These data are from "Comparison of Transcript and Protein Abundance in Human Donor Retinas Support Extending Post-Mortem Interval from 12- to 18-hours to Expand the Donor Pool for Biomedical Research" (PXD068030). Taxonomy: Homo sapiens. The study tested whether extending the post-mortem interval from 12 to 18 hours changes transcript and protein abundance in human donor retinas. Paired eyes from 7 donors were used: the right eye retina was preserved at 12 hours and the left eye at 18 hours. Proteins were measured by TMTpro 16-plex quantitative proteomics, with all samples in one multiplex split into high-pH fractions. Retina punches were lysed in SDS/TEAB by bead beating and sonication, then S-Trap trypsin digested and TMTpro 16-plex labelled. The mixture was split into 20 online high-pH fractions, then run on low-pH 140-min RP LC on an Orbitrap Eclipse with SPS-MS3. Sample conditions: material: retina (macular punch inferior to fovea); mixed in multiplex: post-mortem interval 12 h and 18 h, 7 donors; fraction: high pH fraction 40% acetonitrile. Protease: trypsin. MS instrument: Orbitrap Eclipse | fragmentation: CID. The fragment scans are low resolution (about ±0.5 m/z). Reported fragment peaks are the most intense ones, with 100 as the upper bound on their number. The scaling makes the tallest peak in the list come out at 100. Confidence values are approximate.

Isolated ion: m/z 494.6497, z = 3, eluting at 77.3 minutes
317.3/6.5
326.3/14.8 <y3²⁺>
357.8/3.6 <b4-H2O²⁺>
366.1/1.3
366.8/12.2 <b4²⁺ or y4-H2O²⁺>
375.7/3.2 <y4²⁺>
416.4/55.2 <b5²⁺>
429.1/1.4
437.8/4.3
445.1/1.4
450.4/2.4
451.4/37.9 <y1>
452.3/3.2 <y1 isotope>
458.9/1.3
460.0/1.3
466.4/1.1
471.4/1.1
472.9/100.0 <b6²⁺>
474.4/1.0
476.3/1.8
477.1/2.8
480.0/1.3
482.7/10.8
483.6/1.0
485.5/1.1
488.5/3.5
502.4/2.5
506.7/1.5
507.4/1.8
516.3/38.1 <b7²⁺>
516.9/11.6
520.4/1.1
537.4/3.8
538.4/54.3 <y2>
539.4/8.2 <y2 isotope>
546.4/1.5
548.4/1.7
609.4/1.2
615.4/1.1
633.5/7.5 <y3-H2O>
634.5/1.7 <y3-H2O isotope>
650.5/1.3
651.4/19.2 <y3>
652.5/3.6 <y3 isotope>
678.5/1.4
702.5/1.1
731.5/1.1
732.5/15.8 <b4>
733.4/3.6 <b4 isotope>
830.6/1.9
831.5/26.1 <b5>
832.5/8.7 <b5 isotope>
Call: [TMTpro]-LAGWVLSK[TMTpro], probability 99%
Chemical formula: C58[13C]14H118N12[15N]4O16
Theoretical neutral mass: 1480.9263 Da
Bond coverage: 4 of 7
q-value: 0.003
Protein: Calmegin (CLGN, O14967)
Location: 71-78
Stretches of unproven order: L1-W4